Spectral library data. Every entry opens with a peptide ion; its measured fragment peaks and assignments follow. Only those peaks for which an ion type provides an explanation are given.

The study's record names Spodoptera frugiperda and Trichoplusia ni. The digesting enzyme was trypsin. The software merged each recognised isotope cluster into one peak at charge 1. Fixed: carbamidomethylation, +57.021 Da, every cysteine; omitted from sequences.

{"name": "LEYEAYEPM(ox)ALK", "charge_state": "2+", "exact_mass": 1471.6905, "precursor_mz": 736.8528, "mz": [129.102, 130.086, 136.076, 147.113, 201.087, 215.139, 243.134, 245.096, 260.196, 265.118, 275.103, 293.113, 316.132, 331.234, 364.150, 406.198, 429.219, 511.324, 575.322, 640.369, 686.354, 704.365, 803.432, 867.428, 874.467, 938.466, 1003.510, 1067.507, 1166.572], "intensity": [19.6, 10.6, 100.0, 17.8, 8.3, 76.2, 87.0, 13.5, 9.6, 48.3, 8.6, 48.6, 18.9, 9.1, 21.5, 9.2, 13.7, 59.0, 65.6, 8.3, 7.5, 10.1, 17.4, 18.5, 29.2, 27.3, 14.8, 11.7, 13.7], "ion": ["y1-H2O+", "y1-NH3+", "immonium Y", "y1+", "int EA", "a2+", "b2+", "int PM(ox)", "y2+", "int EY-CO", "int EY-H2O", "int EY", "int PM(ox)A", "y3+", "int YEA", "b3+", "int PM(ox)AL", "y5-CH4SO+", "y5+", "y6-CH4SO+", "y6-H2O+", "y6+", "y7-CH4SO+", "y7+", "y8-CH4SO+", "y8+", "y9-CH4SO+", "y9+", "y10-CH4SO+"]}
Chance of being right: 99%

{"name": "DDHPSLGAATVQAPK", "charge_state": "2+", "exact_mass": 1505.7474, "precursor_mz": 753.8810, "mz": [110.072, 129.102, 130.086, 147.113, 185.092, 226.155, 235.120, 244.166, 253.093, 315.203, 340.125, 350.110, 368.120, 426.235, 443.262, 542.334, 552.207, 714.415, 793.347, 825.452, 842.475, 864.384, 947.422, 955.555, 965.430, 1042.594, 1046.495, 1139.643, 1192.559, 1258.692, 1263.589], "intensity": [100.0, 33.4, 10.7, 26.4, 8.5, 15.3, 12.2, 73.5, 8.6, 20.0, 6.8, 42.5, 67.8, 11.7, 9.9, 6.8, 7.4, 9.1, 10.5, 7.5, 18.9, 10.9, 20.4, 7.6, 14.4, 10.2, 7.7, 61.7, 12.1, 8.6, 7.0], "ion": ["immonium H", "y1-H2O+", "y1-NH3+", "y1+", "int PS", "y2-H2O+", "int HP", "y2+", "int DH", "y3+", "a3+", "b3-H2O+", "b3+", "y4-NH3+", "y4+", "y5+", "b5+", "y7+", "b8+", "y9-NH3+", "y9+", "b9+", "b10-H2O+", "y10+", "b10+", "y11+", "b11-H2O+", "y12+", "b12+", "y13-H2O+", "b13+"]}
Chance of being right: 99%